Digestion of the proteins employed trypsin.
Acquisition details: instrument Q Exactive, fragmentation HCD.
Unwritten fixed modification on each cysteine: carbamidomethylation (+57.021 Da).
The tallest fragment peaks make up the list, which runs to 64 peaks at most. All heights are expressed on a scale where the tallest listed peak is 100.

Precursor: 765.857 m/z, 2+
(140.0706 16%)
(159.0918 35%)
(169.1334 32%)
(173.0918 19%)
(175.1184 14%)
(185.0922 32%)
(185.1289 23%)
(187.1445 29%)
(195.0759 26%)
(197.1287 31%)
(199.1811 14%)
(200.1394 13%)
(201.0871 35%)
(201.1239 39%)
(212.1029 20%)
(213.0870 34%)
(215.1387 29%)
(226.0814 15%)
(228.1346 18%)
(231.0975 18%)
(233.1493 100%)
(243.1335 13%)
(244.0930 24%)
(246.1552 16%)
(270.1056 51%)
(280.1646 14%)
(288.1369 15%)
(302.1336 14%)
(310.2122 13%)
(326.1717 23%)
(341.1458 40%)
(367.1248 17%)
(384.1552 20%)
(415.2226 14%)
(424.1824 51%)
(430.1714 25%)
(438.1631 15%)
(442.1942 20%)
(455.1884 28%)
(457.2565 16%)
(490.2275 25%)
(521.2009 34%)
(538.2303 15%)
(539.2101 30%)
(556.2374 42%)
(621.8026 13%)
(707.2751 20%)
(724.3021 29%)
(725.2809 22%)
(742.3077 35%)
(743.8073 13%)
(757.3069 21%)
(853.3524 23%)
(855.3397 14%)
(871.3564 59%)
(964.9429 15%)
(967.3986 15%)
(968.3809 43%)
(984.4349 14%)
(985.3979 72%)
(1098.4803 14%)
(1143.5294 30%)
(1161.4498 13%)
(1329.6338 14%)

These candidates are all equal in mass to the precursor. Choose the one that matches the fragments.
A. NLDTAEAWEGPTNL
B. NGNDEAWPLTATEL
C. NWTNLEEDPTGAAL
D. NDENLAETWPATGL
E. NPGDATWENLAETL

Best fit: E
b and y ions matched in the spectrum: 1 for A, 1 for B, 0 for C, 0 for D and 9 for E.

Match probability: 99%
Fragment assignments:
- Imm-W, 159.0918
- AT internal, 173.0918
- LA internal, 185.1289
- b(2)-NH3, 195.0759
- NL-CO internal, 200.1394
- AE internal, 201.0871
- b(2), 212.1029
- ET-H2O internal, 213.0870
- y(2)-H2O, 215.1387
- EN-H2O internal, 226.0814
- NL internal, 228.1346
- ET internal, 231.0975
- y(2), 233.1493
- EN internal, 244.0930
- PGD internal, 270.1056
- AET internal, 302.1336
- PGDA internal, 341.1458
- b(4)-NH3, 367.1248
- b(4), 384.1552
- y(4)-H2O, 415.2226
- WEN internal, 430.1714
- b(5)-NH3, 438.1631
- PGDAT internal, 442.1942
- b(5), 455.1884
- b(6)-H2O, 538.2303
- b(6)-NH3, 539.2101
- b(6), 556.2374
- b(7)-H2O, 724.3021
- b(7)-NH3, 725.2809
- b(7), 742.3077
- b(8)-H2O, 853.3524
- b(8), 871.3564
- b(9)-H2O, 967.3986
- b(9)-NH3, 968.3809
- b(9), 985.3979
- b(10), 1098.4803